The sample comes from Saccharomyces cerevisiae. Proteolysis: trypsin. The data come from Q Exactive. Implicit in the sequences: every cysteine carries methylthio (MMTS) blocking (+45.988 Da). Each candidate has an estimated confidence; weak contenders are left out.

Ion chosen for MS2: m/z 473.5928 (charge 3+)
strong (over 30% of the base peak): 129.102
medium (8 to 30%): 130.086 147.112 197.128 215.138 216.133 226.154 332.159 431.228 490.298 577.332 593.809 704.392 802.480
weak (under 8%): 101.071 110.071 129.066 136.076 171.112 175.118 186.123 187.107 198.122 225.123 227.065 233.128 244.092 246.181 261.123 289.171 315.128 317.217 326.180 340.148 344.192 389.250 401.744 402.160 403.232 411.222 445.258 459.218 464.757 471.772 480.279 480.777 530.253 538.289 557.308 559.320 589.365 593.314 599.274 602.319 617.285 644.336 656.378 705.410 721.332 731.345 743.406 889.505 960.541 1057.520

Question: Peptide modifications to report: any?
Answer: Nope.

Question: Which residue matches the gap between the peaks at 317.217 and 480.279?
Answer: The spacing comes out at 163.062. That corresponds to tyrosine (Y), residue mass 163.063.

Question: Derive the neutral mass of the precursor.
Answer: That works out to 1417.757 Da: (m/z − 1.00728) × 3.

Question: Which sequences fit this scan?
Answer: SKQDASPKPYAVK (99%)

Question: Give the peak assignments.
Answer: [(101.071, "imm. Q"), (129.102, "y1-H2O"), (130.086, "y1-NH3"), (136.076, "imm. Y"), (147.112, "y1"), (171.112, "internal AV"), (198.122, "b2-H2O"), (216.133, "b2"), (226.154, "internal PK"), (233.128, "internal PY-CO"), (244.092, "internal QD"), (246.181, "y2"), (261.123, "internal PY"), (289.171, "y5++"), (315.128, "internal QDA"), (317.217, "y3"), (326.180, "b3-H2O"), (332.159, "internal PYA"), (344.192, "b3"), (401.744, "y7++"), (402.160, "internal QDAS"), (431.228, "internal PYAV"), (445.258, "y8++"), (459.218, "b4"), (471.772, "y9-H2O++"), (480.279, "y4"), (480.777, "y9++"), (530.253, "b5"), (538.289, "y10++"), (557.308, "internal PKPYA"), (577.332, "y5"), (593.314, "y11-H2O++"), (593.809, "y11-NH3++"), (599.274, "b6-H2O"), (602.319, "y11++"), (617.285, "b6"), (656.378, "internal PKPYAV"), (802.480, "y7"), (889.505, "y8"), (960.541, "y9")]

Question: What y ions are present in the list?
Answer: y1, y2, y3, y4, y5, y7, y8, y9, y10 and y11.